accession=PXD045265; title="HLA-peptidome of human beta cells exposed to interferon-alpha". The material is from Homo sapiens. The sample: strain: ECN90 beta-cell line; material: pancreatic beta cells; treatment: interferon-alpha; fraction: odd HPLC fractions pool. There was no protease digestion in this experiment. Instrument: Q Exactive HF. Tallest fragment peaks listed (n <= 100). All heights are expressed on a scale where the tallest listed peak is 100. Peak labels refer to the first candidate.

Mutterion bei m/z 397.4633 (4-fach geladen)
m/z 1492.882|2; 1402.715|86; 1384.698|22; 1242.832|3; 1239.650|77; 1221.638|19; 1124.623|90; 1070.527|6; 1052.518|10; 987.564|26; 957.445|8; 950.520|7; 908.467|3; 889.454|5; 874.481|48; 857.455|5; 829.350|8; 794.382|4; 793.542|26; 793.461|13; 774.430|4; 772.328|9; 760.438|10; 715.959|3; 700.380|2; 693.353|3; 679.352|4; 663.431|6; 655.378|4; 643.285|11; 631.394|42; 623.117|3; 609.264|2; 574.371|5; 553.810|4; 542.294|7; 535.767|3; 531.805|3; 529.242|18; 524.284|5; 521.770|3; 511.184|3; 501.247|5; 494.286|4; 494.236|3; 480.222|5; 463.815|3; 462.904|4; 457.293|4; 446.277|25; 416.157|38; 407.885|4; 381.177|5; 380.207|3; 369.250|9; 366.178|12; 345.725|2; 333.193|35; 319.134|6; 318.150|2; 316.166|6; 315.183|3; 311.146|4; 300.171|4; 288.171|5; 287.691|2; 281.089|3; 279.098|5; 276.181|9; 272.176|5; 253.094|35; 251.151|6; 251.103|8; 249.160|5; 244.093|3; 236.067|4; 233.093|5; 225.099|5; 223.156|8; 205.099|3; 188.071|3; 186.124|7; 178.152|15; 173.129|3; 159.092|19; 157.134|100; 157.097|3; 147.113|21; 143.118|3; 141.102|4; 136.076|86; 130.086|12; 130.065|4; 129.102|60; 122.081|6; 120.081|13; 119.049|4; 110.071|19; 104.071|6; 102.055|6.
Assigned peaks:
Imm-E	102.055
Imm-H	110.071
y1-H2O	129.102
y1-NH3	130.086
Imm-Y	136.076
y1	147.113
a2	157.134
Imm-W	159.092
internal GK	186.124
internal HI-CO	223.156
internal DH-CO	225.099
internal NE	244.093
internal YD-CO	251.103
internal HI	251.151
internal DH	253.094
internal LW-CO	272.176
internal YD	279.098
y4 2+	287.691
internal LW	300.171
y2-H2O	315.183
y2-NH3	316.166
y2	333.193
internal DHI	366.178
internal YDH	416.157
y3	446.277
internal DHIN	480.222
internal HINE	494.236
y8 2+	494.286
internal IYDH	529.242
y9-H2O 2+	553.810
y4	574.371
y5	631.394
y11-NH3 2+	693.353
y6	760.438
y7-NH3	857.455
y7	874.481
y8	987.564
y9	1124.623
y10-H2O	1221.638
y10	1239.650
y11-H2O	1384.698
y11	1402.715
Call: AIYDHINEGKLWK
Estimated probability: 99%
PTMs: none | Formula: C74H111N19O20 | Mass error: -0.7 ppm | Share of listed intensity explained: 76% | Bonds covered: 11 of 12 | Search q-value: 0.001 | Species: Homo sapiens | Precursor neutral mass: 1585.824 Da | Stretches of unproven order: A1-I2